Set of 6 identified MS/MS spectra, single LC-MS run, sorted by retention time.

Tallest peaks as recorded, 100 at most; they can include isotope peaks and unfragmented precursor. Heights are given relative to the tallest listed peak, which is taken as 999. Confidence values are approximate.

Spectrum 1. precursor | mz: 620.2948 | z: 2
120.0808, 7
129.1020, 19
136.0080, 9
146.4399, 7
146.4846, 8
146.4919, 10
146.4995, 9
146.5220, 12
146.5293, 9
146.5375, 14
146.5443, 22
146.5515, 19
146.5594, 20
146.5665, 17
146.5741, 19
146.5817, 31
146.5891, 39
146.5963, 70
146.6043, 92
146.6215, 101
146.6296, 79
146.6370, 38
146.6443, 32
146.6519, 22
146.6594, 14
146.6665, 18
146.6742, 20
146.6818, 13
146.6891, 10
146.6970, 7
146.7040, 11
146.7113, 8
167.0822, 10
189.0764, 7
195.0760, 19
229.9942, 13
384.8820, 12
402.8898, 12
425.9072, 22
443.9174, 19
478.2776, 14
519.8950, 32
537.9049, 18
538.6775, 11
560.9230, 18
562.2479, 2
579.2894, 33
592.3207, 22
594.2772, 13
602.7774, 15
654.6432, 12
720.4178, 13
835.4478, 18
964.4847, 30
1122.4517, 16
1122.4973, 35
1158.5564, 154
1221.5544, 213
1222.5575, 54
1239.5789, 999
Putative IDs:
  QM[+15.9949]EDKNGRFV [90%]
Calculated monoisotopic mass: 1238.5714 Da | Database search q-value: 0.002 | Protein: Fibronectin type-III domain-containing protein 3A (FNDC3A, Q9Y2H6)
Peak identities: 478.2776 y(4)+, 592.3207 y(5)+, 720.4178 y(6)+, 835.4478 y(7)+, 964.4847 y(8)+, 1122.4973 b(9)+, 1239.5789 p+, 120.0808 Imm-F

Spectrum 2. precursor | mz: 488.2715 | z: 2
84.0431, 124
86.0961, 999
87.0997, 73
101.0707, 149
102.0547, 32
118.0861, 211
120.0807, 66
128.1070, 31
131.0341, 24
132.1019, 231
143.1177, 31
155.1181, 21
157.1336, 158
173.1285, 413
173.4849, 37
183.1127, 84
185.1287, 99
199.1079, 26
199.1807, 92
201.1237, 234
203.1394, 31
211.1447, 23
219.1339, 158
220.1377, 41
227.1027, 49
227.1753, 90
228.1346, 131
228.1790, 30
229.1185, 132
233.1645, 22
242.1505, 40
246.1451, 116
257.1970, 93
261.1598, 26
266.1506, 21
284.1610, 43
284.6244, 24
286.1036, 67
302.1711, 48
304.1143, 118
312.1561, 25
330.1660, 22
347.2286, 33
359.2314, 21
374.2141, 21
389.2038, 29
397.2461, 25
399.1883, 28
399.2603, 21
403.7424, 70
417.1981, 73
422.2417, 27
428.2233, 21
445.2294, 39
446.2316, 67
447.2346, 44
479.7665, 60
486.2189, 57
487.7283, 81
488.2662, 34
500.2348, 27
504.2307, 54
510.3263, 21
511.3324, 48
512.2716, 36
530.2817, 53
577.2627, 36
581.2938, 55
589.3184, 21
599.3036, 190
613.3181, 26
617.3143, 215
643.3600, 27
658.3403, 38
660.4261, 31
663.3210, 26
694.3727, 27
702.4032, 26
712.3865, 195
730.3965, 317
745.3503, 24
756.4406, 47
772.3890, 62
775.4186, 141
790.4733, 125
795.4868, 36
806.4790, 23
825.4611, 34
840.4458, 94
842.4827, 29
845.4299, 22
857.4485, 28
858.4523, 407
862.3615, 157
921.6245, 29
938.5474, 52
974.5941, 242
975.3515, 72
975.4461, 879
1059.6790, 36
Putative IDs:
  TVTSDLLQV [99%]
Calculated monoisotopic mass: 974.5284 Da | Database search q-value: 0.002 | Protein: Telomere-associated protein RIF1 (RIF1, Q5UIP0)
Peak identities: 118.0861 y(1)+, 246.1451 y(2)+, 359.2314 y(3)+, 775.4186 y(7)+, 201.1237 b(2)+, 302.1711 b(3)+, 389.2038 b(4)+, 504.2307 b(5)+, 617.3143 b(6)+, 730.3965 b(7)+, 858.4523 b(8)+, 228.1346 y(2)-H2O+, 229.1185 y(2)-NH3+, 183.1127 b(2)-H2O+, 284.1610 b(3)-H2O+, 486.2189 b(5)-H2O+, 599.3036 b(6)-H2O+, 712.3865 b(7)-H2O+, 840.4458 b(8)-H2O+, 173.1285 a(2)+, 589.3184 a(6)+, 702.4032 a(7)+, 199.1807 internal-LL-CO, 227.1753 internal-LL, 242.1505 internal-LQ, 286.1036 internal-TSD-H2O, 304.1143 internal-TSD, 417.1981 internal-TSDL, 84.0431 Imm-Q-NH3, 86.0961 Imm-L/I, 101.0707 Imm-Q, 87.0997 Imm-L/I 13C, 228.1790 internal-LL 13C

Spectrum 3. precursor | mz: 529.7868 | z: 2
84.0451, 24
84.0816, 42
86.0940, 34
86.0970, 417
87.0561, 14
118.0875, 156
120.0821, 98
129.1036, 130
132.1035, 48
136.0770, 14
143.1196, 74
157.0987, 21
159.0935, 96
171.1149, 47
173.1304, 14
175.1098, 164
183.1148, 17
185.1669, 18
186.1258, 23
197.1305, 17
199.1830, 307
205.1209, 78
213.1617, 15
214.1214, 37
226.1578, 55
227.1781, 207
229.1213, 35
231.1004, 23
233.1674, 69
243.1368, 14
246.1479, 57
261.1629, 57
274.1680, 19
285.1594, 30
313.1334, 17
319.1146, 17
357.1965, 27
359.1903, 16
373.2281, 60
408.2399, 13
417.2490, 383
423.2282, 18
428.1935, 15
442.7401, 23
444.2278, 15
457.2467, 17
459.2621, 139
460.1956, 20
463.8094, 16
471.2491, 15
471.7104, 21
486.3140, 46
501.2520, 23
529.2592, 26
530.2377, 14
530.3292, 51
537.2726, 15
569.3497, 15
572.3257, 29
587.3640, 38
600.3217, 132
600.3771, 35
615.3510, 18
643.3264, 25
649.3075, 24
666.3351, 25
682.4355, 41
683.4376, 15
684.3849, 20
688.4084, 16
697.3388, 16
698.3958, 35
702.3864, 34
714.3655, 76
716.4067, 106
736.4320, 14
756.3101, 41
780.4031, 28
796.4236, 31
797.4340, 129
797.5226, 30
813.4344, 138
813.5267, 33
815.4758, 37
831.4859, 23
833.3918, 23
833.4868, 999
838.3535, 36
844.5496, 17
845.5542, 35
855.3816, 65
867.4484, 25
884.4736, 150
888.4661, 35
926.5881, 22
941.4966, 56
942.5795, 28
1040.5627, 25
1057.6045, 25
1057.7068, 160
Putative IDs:
  AVWSGVNVAGV [99%]
Calculated monoisotopic mass: 1057.5556 Da | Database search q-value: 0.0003 | Protein: L-lactate dehydrogenase B chain (LDHB, P07195)
Peak identities: 118.0875 y(1)+, 175.1098 y(2)+, 246.1479 y(3)+, 459.2621 y(5)+, 615.3510 y(7)+, 702.3864 y(8)+, 888.4661 y(9)+, 171.1149 b(2)+, 357.1965 b(3)+, 444.2278 b(4)+, 501.2520 b(5)+, 600.3217 b(6)+, 714.3655 b(7)+, 813.4344 b(8)+, 884.4736 b(9)+, 941.4966 b(10)+, 157.0987 y(2)-H2O+, 697.3388 b(7)-NH3+, 867.4484 b(9)-NH3+, 143.1196 a(2)+, 572.3257 a(6)+, 285.1594 internal-NVA, 87.0561 Imm-N, 159.0935 Imm-W

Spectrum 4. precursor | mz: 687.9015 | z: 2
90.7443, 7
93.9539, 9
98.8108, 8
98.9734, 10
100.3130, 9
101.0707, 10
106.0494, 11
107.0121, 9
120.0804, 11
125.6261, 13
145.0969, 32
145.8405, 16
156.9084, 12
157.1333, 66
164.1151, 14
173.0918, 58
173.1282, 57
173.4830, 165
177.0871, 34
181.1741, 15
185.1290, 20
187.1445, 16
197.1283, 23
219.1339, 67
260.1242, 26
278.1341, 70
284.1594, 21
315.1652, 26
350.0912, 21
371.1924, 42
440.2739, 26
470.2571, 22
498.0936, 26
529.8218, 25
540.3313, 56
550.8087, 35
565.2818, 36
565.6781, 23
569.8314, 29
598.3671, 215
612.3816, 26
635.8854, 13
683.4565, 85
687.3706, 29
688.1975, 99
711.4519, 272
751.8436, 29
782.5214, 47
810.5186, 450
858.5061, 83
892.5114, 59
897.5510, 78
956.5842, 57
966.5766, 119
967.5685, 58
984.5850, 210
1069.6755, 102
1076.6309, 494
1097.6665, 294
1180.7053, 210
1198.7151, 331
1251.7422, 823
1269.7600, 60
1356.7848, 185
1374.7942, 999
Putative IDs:
  RLISQIVSSITAS [99%]
Calculated monoisotopic mass: 1373.7878 Da | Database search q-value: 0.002
Peak identities: 106.0494 y(1)+, 177.0871 y(2)+, 278.1341 y(3)+, 565.2818 y(6)+, 598.3671 b(5)+, 711.4519 b(6)+, 810.5186 b(7)+, 897.5510 b(8)+, 984.5850 b(9)+, 1097.6665 b(10)+, 1198.7151 b(11)+, 1269.7600 b(12)+, 260.1242 y(3)-H2O+, 440.2739 b(8)-H2O++, 966.5766 b(9)-H2O+, 540.3313 b(10)-H2O++, 1180.7053 b(11)-H2O+, 1251.7422 b(12)-H2O+, 683.4565 a(6)+, 782.5214 a(7)+, 956.5842 a(9)+, 1069.6755 a(10)+, 1374.7942 p+, 145.0969 internal-TA-CO, 173.0918 internal-TA, 101.0707 Imm-Q

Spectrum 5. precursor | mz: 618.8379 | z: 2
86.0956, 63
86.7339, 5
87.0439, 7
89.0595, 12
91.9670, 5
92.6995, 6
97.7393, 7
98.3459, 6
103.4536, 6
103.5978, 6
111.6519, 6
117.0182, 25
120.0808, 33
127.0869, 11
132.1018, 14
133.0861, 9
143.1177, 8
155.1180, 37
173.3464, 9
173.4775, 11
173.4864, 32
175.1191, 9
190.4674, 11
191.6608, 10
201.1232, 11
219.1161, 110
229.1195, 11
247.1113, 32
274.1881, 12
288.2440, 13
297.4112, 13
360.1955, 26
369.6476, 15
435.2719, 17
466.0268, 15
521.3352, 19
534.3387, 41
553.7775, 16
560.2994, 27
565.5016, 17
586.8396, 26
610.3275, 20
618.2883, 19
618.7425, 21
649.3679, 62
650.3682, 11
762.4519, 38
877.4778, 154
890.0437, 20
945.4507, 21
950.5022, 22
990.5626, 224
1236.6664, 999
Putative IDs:
  M[+15.9949]VLDLDLFRV [99%]
Calculated monoisotopic mass: 1235.6584 Da | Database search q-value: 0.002 | Protein: Serine--tRNA ligase, cytoplasmic (SARS1, P49591)
Peak identities: 274.1881 y(2)+, 534.3387 y(4)+, 649.3679 y(5)+, 762.4519 y(6)+, 877.4778 y(7)+, 990.5626 y(8)+, 247.1113 b(2)+, 360.1955 b(3)+, 560.2994 b(9)++, 219.1161 a(2)+, 586.8396 p-CH4SO++, 610.3275 p-NH3++, 1236.6664 p+, 86.0956 Imm-L/I, 120.0808 Imm-F, 650.3682 y(5)+ 13C

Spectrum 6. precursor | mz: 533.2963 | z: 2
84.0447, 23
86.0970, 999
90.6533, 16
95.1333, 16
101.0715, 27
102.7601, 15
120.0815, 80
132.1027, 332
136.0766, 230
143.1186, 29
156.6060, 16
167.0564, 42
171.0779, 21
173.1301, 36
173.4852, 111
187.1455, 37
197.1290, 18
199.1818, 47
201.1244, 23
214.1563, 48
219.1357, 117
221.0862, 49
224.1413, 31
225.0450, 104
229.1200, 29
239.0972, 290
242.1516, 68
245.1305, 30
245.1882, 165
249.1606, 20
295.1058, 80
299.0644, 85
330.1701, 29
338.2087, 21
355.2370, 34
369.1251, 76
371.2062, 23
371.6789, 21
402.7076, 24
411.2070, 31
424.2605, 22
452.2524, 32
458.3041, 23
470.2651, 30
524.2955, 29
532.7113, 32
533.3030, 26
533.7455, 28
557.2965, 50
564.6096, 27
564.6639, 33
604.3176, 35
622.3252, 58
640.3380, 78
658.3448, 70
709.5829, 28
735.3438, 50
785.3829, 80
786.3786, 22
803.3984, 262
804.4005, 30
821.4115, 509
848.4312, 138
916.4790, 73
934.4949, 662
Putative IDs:
  QLLDTSYLL [99%]
Calculated monoisotopic mass: 1064.5754 Da | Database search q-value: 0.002 | Protein: AP-5 complex subunit beta-1 (AP5B1, Q2VPB7)
Peak identities: 132.1027 y(1)+, 245.1882 y(2)+, 242.1516 b(2)+, 355.2370 b(3)+, 470.2651 b(4)+, 658.3448 b(6)+, 821.4115 b(7)+, 934.4949 b(8)+, 224.1413 b(2)-H2O+, 338.2087 b(3)-NH3+, 452.2524 b(4)-H2O+, 640.3380 b(6)-H2O+, 803.3984 b(7)-H2O+, 916.4790 b(8)-H2O+, 101.0715 a(1)+, 214.1563 a(2)+, 524.2955 p-H2O++, 533.3030 p++, 201.1244 internal-LD-CO, 229.1200 internal-LD, 330.1701 internal-LDT, 84.0447 Imm-Q-NH3, 86.0970 Imm-L/I, 136.0766 Imm-Y, 804.4005 b(7)-H2O+ 13C

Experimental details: Sample: Homo sapiens. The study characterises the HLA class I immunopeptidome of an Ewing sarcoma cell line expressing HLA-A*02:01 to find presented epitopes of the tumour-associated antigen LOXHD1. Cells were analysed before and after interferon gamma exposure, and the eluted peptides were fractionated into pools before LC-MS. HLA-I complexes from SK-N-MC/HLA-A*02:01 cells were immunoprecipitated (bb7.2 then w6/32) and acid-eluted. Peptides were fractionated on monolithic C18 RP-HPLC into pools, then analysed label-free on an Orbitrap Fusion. No protease was used to prepare these peptides. Note that the instrument was Orbitrap Fusion.